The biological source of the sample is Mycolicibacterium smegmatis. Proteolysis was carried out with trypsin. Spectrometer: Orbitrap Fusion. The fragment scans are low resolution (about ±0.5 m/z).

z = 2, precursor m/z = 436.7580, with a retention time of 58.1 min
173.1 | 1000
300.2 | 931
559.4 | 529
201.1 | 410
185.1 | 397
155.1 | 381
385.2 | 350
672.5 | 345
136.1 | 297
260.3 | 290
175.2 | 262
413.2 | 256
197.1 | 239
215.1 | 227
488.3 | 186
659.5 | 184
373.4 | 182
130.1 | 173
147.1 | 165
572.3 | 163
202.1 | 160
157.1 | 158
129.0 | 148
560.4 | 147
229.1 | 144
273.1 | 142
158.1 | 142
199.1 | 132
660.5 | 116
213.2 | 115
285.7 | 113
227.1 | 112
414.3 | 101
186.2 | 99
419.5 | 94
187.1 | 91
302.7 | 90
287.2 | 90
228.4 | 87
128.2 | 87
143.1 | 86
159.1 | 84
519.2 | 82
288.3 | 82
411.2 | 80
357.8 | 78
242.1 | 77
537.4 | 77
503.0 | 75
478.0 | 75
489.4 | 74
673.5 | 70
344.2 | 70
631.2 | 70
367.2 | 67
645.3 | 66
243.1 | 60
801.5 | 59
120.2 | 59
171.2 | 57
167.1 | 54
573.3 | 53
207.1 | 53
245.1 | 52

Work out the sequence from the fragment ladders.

For precursor m/z 436.7580 and charge 2+: neutral mass 871.501 Da.

In the y series, reading runs from the C-terminus and begins at water plus a proton (19.018):
y1 147.1: +128.1 = K/Q
y2 260.3: +113.2 = L/I
y3 373.4: +113.1 = L/I
y4 488.3: +114.9 = D
y5 559.4: +71.1 = A
y6 672.5: +113.1 = L/I
y7 801.5: +129.0 = E
From the final y ion to the full peptide (MH+): 71.0 = A

For the b series, read from the N-terminus and start from a proton (1.007):
b2 201.1: +200.1 = a gap, perhaps A + E, or L/I + S, or T + V
b4 385.2: +184.1 = a gap, perhaps A + L/I, or P + S

Spectrum assigned to AELADLIK (calc. 871.501 Da). The masses do not tell L from I or K from Q, so that choice is not read from the ladders.

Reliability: firm, 99%
Ions assigned: 129.0 is y1-H2O+, 130.1 is y1-NH3+, 147.1 is y1+, 173.1 is a2+, 201.1 is b2+, 242.1 is y2-H2O+, 260.3 is y2+, 367.2 is b4-H2O+, 373.4 is y3+, 385.2 is b4+, 488.3 is y4+, 489.4 is y4+ isotope, 559.4 is y5+, 560.4 is y5+ isotope, 672.5 is y6+, 673.5 is y6+ isotope, 801.5 is y7+